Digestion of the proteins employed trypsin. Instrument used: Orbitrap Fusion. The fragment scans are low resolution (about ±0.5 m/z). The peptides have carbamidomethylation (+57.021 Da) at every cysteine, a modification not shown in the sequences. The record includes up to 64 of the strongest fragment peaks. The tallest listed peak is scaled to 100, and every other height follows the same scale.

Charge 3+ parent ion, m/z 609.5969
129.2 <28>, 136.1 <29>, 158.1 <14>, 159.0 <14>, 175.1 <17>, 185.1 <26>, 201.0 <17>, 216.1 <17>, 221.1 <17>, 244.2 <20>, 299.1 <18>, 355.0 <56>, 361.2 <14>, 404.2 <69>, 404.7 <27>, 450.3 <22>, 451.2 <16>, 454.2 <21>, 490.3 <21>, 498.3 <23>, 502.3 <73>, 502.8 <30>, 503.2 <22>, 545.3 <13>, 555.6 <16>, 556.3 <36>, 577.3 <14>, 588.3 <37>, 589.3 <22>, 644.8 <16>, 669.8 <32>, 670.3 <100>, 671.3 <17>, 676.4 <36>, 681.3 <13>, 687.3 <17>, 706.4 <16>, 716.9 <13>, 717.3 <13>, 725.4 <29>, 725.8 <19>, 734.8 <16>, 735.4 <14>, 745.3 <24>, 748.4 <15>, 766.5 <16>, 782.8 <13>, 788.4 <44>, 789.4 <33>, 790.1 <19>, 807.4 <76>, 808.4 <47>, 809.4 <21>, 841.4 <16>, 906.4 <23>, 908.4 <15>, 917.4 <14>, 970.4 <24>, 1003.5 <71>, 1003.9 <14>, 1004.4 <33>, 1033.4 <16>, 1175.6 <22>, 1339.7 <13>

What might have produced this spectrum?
{"TGSDQYGDPVHNSMYR": 0.99}

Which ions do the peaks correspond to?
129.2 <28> unassigned, 136.1 <29> Imm-Y, 158.1 <14> y1-NH3, 159.0 <14> b2, 175.1 <17> y1, 185.1 <26> unassigned, 201.0 <17> unassigned, 216.1 <17> unassigned, 221.1 <17> unassigned, 244.2 <20> unassigned, 299.1 <18> unassigned, 355.0 <56> unassigned, 361.2 <14> b4, 404.2 <69> unassigned, 404.7 <27> unassigned, 450.3 <22> unassigned, 451.2 <16> unassigned, 454.2 <21> unassigned, 490.3 <21> unassigned, 498.3 <23> unassigned, 502.3 <73> y8++, 502.8 <30> unassigned, 503.2 <22> unassigned, 545.3 <13> unassigned, 555.6 <16> unassigned, 556.3 <36> y4, 577.3 <14> unassigned, 588.3 <37> y10++, 589.3 <22> unassigned, 644.8 <16> unassigned, 669.8 <32> y11++, 670.3 <100> y5, 671.3 <17> y5 iso1, 676.4 <36> unassigned, 681.3 <13> a7, 687.3 <17> unassigned, 706.4 <16> unassigned, 716.9 <13> unassigned, 717.3 <13> unassigned, 725.4 <29> unassigned, 725.8 <19> unassigned, 734.8 <16> unassigned, 735.4 <14> unassigned, 745.3 <24> b14++, 748.4 <15> unassigned, 766.5 <16> unassigned, 782.8 <13> unassigned, 788.4 <44> unassigned, 789.4 <33> unassigned, 790.1 <19> unassigned, 807.4 <76> y6, 808.4 <47> y6 iso1, 809.4 <21> unassigned, 841.4 <16> unassigned, 906.4 <23> y7, 908.4 <15> unassigned, 917.4 <14> unassigned, 970.4 <24> unassigned, 1003.5 <71> y8, 1003.9 <14> unassigned, 1004.4 <33> unassigned, 1033.4 <16> unassigned, 1175.6 <22> y10, 1339.7 <13> unassigned

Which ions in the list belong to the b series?
b2, b4 and b14.

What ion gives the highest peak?
The ion y5 accounts for m/z 670.3: the last 5 residues (NSMYR), charge 1+.

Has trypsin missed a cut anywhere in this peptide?
None were missed.